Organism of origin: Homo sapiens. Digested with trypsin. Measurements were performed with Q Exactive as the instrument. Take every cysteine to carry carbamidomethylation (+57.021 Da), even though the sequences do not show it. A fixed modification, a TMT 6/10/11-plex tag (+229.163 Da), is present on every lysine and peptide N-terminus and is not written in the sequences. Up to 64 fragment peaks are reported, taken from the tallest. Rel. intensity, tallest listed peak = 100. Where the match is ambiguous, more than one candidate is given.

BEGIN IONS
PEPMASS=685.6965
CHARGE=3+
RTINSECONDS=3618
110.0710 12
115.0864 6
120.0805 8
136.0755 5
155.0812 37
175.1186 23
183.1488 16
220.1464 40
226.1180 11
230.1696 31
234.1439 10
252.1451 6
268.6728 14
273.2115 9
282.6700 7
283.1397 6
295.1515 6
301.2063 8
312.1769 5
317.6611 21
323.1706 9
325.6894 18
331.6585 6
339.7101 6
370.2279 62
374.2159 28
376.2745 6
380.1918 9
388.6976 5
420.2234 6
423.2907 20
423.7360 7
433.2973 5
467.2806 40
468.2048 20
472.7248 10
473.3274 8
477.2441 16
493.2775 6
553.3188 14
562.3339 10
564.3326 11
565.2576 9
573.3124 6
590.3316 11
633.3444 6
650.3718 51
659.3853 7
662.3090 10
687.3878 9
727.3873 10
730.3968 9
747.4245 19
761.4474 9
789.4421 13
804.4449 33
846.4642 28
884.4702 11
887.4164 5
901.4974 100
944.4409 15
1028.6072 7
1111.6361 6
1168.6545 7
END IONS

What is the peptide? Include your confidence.
AS(ph)PPPQGPLPGPPGALHR
Assignment confidence: 0.99

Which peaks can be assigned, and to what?
imm. H (110.0710); internal GP (155.0812); y1 (175.1186); internal PQ (226.1180); cleaved tag (230.1696); a1 (273.2115); internal PQG (283.1397); y2-NH3 (295.1515); b1 (301.2063); y2 (312.1769); internal PPQ (323.1706); y6^2+ (325.6894); b2-H3PO4 (370.2279); y7^2+ (374.2159); internal PPQG (380.1918); internal PPPQ (420.2234); b3-H3PO4 (467.2806); b2 (468.2048); internal PPPQG (477.2441); internal PQGPL (493.2775); y5 (553.3188); b4-H3PO4 (564.3326); b3 (565.2576); internal PPGALH (573.3124); internal PPQGPL (590.3316); y6-NH3 (633.3444); y6 (650.3718); b4 (662.3090); y7-NH3 (730.3968); y7 (747.4245); b6-H3PO4 (789.4421); y8 (804.4449); b7-H3PO4 (846.4642); y9-NH3 (884.4702); b6 (887.4164); y9 (901.4974); b7 (944.4409); y11 (1111.6361); y12 (1168.6545)

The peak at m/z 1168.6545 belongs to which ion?
The signal at m/z 1168.6545 corresponds to y12, namely the last 12 residues (GPLPGPPGALHR), charge 1+.

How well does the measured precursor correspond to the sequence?
The m/z calculates to 685.6961, so the error is +0.5 ppm.